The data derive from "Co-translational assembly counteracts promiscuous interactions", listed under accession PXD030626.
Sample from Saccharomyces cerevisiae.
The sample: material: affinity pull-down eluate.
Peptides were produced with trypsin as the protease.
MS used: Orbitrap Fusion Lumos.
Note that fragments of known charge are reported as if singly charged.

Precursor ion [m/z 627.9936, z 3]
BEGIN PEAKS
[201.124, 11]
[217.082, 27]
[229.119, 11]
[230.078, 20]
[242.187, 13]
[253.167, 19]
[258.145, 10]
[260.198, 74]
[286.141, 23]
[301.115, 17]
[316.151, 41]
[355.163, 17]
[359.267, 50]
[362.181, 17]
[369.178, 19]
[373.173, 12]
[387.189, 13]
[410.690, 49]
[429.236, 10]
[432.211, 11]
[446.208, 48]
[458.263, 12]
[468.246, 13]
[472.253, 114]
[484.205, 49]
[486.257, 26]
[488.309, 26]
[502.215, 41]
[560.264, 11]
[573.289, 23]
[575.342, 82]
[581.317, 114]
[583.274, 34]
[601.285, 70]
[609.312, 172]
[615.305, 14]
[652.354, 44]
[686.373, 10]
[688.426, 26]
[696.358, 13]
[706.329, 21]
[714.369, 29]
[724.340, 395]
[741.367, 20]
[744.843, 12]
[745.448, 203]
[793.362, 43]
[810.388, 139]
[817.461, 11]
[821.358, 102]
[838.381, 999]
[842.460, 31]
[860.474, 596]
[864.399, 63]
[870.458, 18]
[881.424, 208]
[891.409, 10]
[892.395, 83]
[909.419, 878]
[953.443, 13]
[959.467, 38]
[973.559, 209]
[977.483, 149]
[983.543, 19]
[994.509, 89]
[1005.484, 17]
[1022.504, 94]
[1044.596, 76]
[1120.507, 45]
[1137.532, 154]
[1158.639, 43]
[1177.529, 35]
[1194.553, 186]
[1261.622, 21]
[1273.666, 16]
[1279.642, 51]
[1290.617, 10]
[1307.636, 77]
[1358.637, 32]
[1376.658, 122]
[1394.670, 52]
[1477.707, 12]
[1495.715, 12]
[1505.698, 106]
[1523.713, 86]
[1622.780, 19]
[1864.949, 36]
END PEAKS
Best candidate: IRSDHDNAIDGLSEVIK
Chance of being right: 0.99
Formula: C79H132N24O29
Matched intensity: 87%
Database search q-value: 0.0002
Protein match: Acetyl-CoA carboxylase (ACC1, Q00955)
Residues: 2202-2218
Observed mass: 1880.959 Da
Order not fixed by the main ion series: I1-D4, I16-K17
Peak assignments: b7 = 838.38, b8 = 909.42, y8 = 860.47, b6 = 724.34, y9 = 973.56, a8 = 881.42, y7 = 745.45, b11 = 1194.55, b5 = 609.31, b10 = 1137.53, a7 = 810.39, b13-18 = 1376.66, b4 = 472.25, a5 = 581.32, b14-18 = 1505.70, b7-17 = 821.36, b9 = 1022.50, a9 = 994.51, b14 = 1523.71, b8-17 = 892.40, y5 = 575.34, b12 = 1307.64, y10 = 1044.60, y2 = 260.20, b13 = 1394.67, a12 = 1279.64, y3 = 359.27, b7-18^2+ = 410.69, b8-18^2+ = 446.21, b10-17 = 1120.51, y11 = 1158.64, int SEV = 316.15, b11-17 = 1177.53, y8-18 = 842.46, int SE = 217.08, y6 = 688.43, y4 = 488.31, int IDG = 286.14, b6-18 = 706.33, int DN = 230.08, b15 = 1622.78, b2-17 = 253.17, b9-17 = 1005.48, int DNA = 301.12, y12 = 1273.67, int GLSE = 387.19, y2-18 = 242.19, int DGLS = 373.17, a14 = 1495.72, int ID = 229.12, int LS = 201.12, b10-18^2+ = 560.26, int GLS = 258.15, b8-18 = 891.41, b12-17 = 1290.62, int LSEV = 429.24